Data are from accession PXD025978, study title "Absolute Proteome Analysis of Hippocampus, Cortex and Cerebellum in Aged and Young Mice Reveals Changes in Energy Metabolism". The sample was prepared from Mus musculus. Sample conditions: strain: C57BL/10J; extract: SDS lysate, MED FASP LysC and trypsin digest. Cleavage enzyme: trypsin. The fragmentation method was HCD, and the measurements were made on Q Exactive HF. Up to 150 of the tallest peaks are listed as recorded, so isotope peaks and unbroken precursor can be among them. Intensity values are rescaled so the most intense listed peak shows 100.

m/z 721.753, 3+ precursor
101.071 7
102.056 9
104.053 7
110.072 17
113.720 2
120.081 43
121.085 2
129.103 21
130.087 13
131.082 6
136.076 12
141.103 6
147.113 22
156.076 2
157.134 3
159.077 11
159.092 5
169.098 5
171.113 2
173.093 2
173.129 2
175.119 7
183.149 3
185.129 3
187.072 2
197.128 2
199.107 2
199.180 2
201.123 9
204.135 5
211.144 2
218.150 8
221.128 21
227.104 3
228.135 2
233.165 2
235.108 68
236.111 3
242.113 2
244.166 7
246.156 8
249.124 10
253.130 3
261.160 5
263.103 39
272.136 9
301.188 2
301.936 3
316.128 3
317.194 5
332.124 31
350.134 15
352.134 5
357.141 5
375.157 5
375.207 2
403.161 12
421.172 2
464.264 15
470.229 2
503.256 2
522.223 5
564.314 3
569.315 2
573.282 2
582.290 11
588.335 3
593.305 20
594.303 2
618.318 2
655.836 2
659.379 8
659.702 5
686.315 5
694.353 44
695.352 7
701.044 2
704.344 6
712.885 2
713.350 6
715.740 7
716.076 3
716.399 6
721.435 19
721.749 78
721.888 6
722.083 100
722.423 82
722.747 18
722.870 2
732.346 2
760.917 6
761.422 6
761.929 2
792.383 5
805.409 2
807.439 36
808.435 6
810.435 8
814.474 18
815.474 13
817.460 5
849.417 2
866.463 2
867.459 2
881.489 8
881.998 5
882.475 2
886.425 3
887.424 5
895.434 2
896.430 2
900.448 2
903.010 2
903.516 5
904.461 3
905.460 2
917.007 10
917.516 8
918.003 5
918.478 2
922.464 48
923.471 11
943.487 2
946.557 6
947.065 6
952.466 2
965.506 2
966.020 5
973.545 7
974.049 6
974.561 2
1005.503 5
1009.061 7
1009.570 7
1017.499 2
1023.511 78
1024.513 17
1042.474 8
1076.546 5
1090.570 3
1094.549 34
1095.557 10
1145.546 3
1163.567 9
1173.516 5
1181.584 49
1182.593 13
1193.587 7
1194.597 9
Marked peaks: 147.11 (y1 +K), 218.15 (y2 +A), 946.56 (y19²⁺), 272.14 (b2 +RD), 760.92 (b14²⁺), 817.46 (b15²⁺ +L), 881.49 (b17²⁺ +AG), 917.01 (b18²⁺ +A), 973.55 (b19²⁺ +L), 1009.06 (b20²⁺ +A), 129.10 (y1-H2O), 130.09 (y1-NH3), 201.12 (y2-NH3), 716.40 (b13-H2O²⁺), 715.74 (precursor-H2O³⁺), 721.75 (precursor³⁺), 101.07 (immonium Q), 110.07 (immonium H), 716.08 (precursor-H2O³⁺ iso1), 722.08 (precursor³⁺ iso1), 722.42 (precursor³⁺ iso2), 761.42 (b14²⁺ iso1), 761.93 (b14²⁺ iso2), 882.00 (b17²⁺ iso1), 917.52 (b18²⁺ iso1), 947.07 (y19²⁺ iso1), 974.05 (b19²⁺ iso1), 1009.57 (b20²⁺ iso1)
Peptide call: RDHRQVLSSLLSGALAGALAK (high)
Molecular formula: C93H163N31O28
Monoisotopic mass: 2162.2284 Da
Share of listed intensity explained: 30%
Cleavages seen: 7 of 20
Source protein: Mitochondrial coenzyme A transporter SLC25A42 (Slc25a42, Q8R0Y8)
Location: 28-48
Observed mass: 2162.237 Da
Stretches of unproven order: R1-D2, H3-A14, A16-G17
Probably mixed in: DFSATDLTEFAAR/2 at m/z 722.34, with 175.12 (y1), 246.16 (y2), 263.10 (b2), 317.19 (y3), 350.13 (b3), 421.17 (b4), 464.26 (y4), 522.22 (b5), 593.31 (y5), 694.35 (y6), 807.44 (y7), 922.46 (y8), 1023.51 (y9), 1094.55 (y10), 1181.58 (y11)